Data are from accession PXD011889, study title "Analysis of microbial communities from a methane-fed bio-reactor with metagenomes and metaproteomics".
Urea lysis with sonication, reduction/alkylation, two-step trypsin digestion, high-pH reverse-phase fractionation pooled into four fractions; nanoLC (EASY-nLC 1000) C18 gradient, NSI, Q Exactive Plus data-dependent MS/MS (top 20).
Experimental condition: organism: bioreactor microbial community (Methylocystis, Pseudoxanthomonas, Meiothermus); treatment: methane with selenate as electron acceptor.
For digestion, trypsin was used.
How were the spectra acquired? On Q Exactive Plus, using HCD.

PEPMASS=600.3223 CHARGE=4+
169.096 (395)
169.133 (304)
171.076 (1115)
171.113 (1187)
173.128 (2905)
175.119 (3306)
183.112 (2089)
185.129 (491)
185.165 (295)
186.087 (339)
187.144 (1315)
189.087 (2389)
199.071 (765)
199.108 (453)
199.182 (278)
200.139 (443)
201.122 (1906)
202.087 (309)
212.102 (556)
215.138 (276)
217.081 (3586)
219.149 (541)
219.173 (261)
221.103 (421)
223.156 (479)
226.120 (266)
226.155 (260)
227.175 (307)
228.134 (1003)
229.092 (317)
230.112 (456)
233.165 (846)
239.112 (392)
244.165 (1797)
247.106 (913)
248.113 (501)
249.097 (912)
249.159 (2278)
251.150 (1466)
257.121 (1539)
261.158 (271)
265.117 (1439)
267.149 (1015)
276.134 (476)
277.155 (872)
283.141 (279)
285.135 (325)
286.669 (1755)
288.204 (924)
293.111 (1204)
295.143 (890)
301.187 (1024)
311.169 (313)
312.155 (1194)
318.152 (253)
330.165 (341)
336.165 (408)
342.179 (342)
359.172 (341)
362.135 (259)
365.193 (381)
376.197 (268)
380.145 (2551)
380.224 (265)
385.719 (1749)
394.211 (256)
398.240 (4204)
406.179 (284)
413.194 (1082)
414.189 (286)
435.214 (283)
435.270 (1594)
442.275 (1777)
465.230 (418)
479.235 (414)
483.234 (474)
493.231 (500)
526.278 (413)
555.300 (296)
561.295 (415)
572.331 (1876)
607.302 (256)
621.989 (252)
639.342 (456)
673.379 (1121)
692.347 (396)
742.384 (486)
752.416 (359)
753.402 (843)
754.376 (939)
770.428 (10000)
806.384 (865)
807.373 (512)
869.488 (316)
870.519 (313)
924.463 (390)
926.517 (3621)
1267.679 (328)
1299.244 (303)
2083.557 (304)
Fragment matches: 175.12 y1 +R | 288.20 y2 +I | 435.27 y3 +F | 572.33 y4 +H | 286.67 y4(2+) | 673.38 y5 +T | 770.43 y6 +P | 385.72 y6(2+) | 869.49 y7 +V | 926.52 y8 +G | 1267.68 y11 +NNI | 201.12 b2 +IS | 330.17 b3 +E | 493.23 b4 +Y | 555.30 y4-NH3 | 752.42 y6-H2O | 753.40 y6-NH3 | 183.11 b2-H2O | 312.16 b3-H2O | 173.13 a2 | 465.23 a4 | 336.17 PTH internal | 342.18 LNN internal | 362.14 SEY-H2O internal | 365.19 HLN internal | 380.15 SEY internal | 413.19 FQH internal | 479.24 HLNN internal | 483.23 PTHF internal | 526.28 IFQH internal
Matches:
- ISEYIFQHLNNIGVPTHFIR (99%)
PTMs: none
Formula: C112H168N30O29
Calculated monoisotopic mass: 2397.2593 Da
Share of listed intensity explained: 46%
Bond coverage: 12 of 19
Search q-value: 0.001
Protein: Phosphoribosylaminoimidazole-succinocarboxamide synthase (purC1, A0A9W6GWJ3)
Location: 75-94